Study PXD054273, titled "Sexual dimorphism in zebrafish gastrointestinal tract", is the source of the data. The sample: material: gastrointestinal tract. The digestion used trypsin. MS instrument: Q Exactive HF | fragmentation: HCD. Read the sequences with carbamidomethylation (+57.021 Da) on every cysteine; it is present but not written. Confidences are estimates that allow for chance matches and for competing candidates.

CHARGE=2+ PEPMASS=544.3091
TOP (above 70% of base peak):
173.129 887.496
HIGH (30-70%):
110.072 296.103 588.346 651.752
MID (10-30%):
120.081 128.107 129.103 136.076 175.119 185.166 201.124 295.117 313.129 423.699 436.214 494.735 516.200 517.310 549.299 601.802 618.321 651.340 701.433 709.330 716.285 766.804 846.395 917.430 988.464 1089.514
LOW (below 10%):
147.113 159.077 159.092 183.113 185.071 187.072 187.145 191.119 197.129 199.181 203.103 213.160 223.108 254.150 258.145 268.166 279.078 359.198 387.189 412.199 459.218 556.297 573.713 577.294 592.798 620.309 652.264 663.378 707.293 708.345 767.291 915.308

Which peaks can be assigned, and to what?
y1: 175.119
y5: 517.310
y6: 588.346
y7: 701.433
y9: 887.496
b2: 201.124
b3: 258.145
b4: 387.189
b2-H2O: 183.113
a2: 173.129

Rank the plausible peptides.
#1 SIGEIAGLTAR	0.99

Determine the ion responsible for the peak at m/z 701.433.
m/z 701.433: y7, the last 7 residues (IAGLTAR), charge 1+.